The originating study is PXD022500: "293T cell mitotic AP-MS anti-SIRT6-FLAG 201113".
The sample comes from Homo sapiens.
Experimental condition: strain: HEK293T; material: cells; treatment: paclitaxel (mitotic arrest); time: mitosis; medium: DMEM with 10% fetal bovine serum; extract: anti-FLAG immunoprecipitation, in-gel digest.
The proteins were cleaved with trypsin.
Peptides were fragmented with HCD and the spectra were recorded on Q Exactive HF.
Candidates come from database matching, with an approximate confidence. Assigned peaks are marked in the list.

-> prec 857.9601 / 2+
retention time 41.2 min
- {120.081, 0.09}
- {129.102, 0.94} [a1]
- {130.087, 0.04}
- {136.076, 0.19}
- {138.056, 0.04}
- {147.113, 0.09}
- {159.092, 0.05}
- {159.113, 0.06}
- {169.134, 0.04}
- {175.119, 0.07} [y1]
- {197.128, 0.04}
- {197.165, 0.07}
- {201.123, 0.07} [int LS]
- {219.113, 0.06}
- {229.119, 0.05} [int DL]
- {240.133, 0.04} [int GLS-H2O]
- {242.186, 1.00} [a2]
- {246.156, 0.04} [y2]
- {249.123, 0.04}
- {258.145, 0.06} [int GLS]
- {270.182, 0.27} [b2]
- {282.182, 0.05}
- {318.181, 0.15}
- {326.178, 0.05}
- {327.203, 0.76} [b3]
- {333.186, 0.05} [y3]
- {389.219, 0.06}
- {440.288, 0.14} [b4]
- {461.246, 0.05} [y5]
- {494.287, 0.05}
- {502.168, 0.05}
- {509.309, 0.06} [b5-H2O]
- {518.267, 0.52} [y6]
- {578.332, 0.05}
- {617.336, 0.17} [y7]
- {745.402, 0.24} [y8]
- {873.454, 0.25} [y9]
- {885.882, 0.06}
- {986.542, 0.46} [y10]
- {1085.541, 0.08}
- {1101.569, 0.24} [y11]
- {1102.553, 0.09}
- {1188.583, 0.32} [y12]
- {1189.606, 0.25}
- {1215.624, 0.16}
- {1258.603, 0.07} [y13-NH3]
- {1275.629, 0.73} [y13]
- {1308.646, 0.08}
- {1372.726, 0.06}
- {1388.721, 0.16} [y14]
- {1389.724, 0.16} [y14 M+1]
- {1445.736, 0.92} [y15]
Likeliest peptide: (+57.02)-VIGLSSDLQQVGGASAR
Probability correct: 65%